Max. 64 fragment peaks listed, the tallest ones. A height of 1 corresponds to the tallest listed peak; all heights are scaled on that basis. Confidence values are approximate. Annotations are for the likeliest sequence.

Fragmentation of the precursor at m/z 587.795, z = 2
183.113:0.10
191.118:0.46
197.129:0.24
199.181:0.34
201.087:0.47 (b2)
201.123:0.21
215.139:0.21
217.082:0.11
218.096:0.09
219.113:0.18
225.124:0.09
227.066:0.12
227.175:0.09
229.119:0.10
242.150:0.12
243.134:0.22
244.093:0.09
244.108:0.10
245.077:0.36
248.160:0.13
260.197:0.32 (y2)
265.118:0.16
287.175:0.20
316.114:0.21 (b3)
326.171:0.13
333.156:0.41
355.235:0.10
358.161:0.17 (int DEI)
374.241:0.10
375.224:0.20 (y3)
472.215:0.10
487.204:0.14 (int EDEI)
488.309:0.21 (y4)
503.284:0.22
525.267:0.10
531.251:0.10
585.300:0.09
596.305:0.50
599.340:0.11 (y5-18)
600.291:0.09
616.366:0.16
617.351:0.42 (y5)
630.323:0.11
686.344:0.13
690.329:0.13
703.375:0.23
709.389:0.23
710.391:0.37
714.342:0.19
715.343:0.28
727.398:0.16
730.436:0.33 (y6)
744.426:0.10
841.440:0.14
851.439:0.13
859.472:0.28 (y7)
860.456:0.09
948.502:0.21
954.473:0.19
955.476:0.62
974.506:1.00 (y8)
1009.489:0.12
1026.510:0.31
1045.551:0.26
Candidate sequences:
#1 AEDEIEIDLK [0.99]
PTMs: none; Molecular formula: C50H83N11O21; Monoisotopic mass: 1173.5765 Da; Bond coverage: 7 of 9; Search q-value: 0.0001; Protein's organism: Saccharomyces cerevisiae; Measured neutral mass: 1173.575 Da

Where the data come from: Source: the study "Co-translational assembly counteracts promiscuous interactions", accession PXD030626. Organism of origin: Saccharomyces cerevisiae. The study asks whether structural motifs in yeast nucleoporins drive co-translational assembly of nuclear pore subcomplexes. Quantitative mass spectrometry of StrepII-tagged Nsp1 pull-downs compared complex composition between Nup57 wild-type and Nup57 mutant strains (alpha-beta domain deletion and CCS1 chimeras with Nup82). Sample details: material: affinity pull-down eluate. Cleaved with trypsin. Acquisition instrument: Orbitrap Fusion Lumos. These are deconvoluted peaks, so an ion of higher charge, the precursor included, can appear at its 1+ m/z.